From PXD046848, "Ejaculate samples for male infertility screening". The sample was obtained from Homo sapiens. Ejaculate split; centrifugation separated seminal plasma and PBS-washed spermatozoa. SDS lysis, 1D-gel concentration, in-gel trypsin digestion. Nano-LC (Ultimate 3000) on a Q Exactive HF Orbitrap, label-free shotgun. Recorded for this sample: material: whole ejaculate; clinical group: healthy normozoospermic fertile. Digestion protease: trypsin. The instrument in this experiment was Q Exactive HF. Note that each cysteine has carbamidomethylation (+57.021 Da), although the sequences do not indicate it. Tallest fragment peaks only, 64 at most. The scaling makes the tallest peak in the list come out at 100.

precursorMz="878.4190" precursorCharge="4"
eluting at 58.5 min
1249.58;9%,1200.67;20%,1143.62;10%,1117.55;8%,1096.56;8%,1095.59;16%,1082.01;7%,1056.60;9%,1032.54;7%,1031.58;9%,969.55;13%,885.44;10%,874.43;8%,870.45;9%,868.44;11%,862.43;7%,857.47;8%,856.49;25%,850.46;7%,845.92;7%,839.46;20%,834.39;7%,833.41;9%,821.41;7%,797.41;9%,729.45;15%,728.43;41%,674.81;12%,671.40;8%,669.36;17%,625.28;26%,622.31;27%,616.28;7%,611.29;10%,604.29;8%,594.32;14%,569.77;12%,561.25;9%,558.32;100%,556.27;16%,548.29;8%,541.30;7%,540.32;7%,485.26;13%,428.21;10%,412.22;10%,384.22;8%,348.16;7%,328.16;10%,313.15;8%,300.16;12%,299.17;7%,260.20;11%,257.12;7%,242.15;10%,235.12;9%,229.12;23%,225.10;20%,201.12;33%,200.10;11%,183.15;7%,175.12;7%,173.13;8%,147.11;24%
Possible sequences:
1. HSLFHPEDTGQVFQVSHSFPHPLYDM(+15.99)SLLK as its M+1 isotope, 0.50
2. HSLFHPEDTGQVFQ(+0.98)VSHSFPHPLYDM(+15.99)SLLK, 0.30
The 1 Da shift has two readings: isotope or deamidation.
Labelled peaks (best match):
1249.58;9% [b11],1200.67;20% [?],1143.62;10% [?],1117.55;8% [?],1096.56;8% [?],1095.59;16% [y9],1082.01;7% [b19-H2O++],1056.60;9% [?],1032.54;7% [?],1031.58;9% [?],969.55;13% [?],885.44;10% [y7],874.43;8% [?],870.45;9% [?],868.44;11% [?],862.43;7% [?],857.47;8% [?],856.49;25% [?],850.46;7% [?],845.92;7% [?],839.46;20% [?],834.39;7% [?],833.41;9% [?],821.41;7% [?],797.41;9% [?],729.45;15% [?],728.43;41% [?],674.81;12% [b12++],671.40;8% [?],669.36;17% [?],625.28;26% [b11++],622.31;27% [b5],616.28;7% [b11-H2O++],611.29;10% [?],604.29;8% [b5-H2O],594.32;14% [a5],569.77;12% [?],561.25;9% [b10++],558.32;100% [?],556.27;16% [?],548.29;8% [y9++],541.30;7% [?],540.32;7% [?],485.26;13% [b4],428.21;10% [?],412.22;10% [?],384.22;8% [?],348.16;7% [internal M(+15.99)SL],328.16;10% [?],313.15;8% [?],300.16;12% [?],299.17;7% [?],260.20;11% [y2],257.12;7% [?],242.15;10% [?],235.12;9% [?],229.12;23% [?],225.10;20% [b2],201.12;33% [?],200.10;11% [?],183.15;7% [?],175.12;7% [?],173.13;8% [?],147.11;24% [y1]